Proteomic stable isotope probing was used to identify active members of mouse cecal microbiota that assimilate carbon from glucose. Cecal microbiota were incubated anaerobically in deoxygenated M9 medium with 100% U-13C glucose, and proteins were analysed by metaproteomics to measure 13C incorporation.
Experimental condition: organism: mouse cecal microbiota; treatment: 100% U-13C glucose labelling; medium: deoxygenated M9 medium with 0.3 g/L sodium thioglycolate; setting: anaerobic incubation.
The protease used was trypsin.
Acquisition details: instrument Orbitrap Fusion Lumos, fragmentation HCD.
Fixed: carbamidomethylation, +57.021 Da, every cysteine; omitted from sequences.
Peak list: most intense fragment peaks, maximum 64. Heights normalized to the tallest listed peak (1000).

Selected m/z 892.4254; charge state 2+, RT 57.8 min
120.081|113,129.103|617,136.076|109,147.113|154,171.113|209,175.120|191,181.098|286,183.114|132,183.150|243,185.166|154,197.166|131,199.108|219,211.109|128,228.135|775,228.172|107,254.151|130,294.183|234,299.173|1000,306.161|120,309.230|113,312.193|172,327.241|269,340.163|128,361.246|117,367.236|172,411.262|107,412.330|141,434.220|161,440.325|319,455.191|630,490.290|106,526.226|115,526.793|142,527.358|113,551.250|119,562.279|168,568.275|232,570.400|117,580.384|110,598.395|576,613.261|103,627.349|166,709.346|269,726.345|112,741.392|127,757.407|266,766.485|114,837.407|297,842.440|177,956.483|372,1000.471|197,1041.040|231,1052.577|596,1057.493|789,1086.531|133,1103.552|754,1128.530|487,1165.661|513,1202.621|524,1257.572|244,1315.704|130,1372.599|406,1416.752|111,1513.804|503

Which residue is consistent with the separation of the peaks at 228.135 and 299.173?
Gap of 71.038 observed, consistent with residue mass 71.037 for alanine (A).

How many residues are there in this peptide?
The peptide has 15 residues.

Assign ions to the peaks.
{"b_3": 299.17, "y_8": 1057.49, "b_2": 228.14, "y_9": 1128.53, "y_11": 1372.60, "y_6": 837.41, "y_5": 709.35, "y_10": 1257.57, "y_7": 1000.47, "y_1": 175.12, "y_4": 562.28, "y_3": 434.22, "b_2-NH3": 211.11, "y_2": 306.16, "immonium F": 120.08, "immonium Y": 136.08}

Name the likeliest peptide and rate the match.
  LNALDEAGYQFQQMR - firm

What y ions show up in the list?
y1, y2, y3, y4, y5, y6, y7, y8, y9, y10 and y11.

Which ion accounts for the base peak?
The ion observed at m/z 299.173 is b_3. It represents the first 3 residues (LNA), charge 1+.